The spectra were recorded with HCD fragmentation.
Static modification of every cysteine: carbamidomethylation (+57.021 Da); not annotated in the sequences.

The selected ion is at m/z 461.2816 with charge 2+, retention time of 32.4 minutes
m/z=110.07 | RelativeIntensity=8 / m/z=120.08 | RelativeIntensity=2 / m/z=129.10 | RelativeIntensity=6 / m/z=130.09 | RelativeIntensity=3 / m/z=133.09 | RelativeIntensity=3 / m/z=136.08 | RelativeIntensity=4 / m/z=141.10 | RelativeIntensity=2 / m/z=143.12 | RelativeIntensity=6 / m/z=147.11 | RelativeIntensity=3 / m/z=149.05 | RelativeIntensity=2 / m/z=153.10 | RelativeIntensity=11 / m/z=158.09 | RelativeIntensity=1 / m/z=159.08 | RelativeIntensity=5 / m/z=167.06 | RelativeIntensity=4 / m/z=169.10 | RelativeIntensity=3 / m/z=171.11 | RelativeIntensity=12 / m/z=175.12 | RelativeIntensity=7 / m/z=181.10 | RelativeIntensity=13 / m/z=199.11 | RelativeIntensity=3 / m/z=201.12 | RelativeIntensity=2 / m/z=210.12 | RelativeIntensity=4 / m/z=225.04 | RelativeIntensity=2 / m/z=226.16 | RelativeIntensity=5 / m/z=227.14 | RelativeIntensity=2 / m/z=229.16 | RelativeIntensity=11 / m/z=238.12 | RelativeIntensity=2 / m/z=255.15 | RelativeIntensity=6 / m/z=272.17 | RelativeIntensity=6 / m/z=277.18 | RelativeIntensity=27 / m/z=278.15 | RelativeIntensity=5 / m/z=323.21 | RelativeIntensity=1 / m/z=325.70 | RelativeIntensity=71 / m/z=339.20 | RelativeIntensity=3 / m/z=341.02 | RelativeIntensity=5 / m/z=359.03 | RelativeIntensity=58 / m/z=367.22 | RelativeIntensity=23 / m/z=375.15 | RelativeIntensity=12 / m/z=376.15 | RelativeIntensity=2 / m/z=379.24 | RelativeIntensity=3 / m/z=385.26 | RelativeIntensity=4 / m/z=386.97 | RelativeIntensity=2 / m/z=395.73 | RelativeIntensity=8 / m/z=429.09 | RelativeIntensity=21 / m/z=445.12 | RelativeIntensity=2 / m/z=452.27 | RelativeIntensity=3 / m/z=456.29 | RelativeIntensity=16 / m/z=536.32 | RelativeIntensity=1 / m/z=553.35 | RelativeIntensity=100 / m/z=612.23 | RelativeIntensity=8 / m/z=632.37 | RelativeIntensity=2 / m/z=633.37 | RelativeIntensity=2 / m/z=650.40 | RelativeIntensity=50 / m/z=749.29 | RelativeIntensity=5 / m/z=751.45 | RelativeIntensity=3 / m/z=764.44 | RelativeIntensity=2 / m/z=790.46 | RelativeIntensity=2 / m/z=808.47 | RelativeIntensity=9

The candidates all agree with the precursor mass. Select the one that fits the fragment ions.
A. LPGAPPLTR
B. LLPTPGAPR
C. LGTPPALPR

C
The number of matched b and y ions is 3 for A, 3 for B and 11 for C.

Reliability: 99%
Peak labels: 141.10 internal PA-CO | 143.12 a_2+ | 153.10 b_2-H2O+ | 158.09 y_1-NH3+ | 159.08 internal GT | 169.10 internal PA | 171.11 b_2+ | 175.12 y_1+ | 181.10 internal TP-H2O | 199.11 internal TP | 255.15 y_2-NH3+ | 272.17 y_2+ | 277.18 y_5++ | 325.70 y_6++ | 367.22 y_7-H2O++ | 379.24 internal PPAL | 385.26 y_3+ | 395.73 y_8-H2O++ | 452.27 precursor-H2O++ | 456.29 y_4+ | 536.32 y_5-NH3+ | 553.35 y_5+ | 632.37 b_7-H2O+ | 633.37 y_6-NH3+ | 650.40 y_6+ | 751.45 y_7+ | 790.46 y_8-H2O+ | 808.47 y_8+